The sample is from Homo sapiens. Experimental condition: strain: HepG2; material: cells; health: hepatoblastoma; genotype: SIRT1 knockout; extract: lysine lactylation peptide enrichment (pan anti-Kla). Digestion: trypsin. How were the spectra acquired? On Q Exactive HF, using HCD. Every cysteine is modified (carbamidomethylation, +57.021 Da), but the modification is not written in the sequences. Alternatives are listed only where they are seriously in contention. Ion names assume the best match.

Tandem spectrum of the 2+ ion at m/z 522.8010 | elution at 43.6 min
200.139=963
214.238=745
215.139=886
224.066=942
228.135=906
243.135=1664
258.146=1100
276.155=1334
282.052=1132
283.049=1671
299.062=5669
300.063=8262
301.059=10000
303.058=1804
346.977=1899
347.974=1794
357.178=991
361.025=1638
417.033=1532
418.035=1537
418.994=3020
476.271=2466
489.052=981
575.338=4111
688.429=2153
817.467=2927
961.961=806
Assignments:
mz,ion
276.155,y2 +EK
476.271,y3 +K[+72.0211]
575.338,y4 +V
688.429,y5 +I
817.467,y6 +E
228.135,b3 +GGI
357.178,b4 +E
258.146,y2-H2O
200.139,a3
Putative peptide: GGIEIVK[+72.0211]EK (likely, 75%)
Observed mass: 1043.587 Da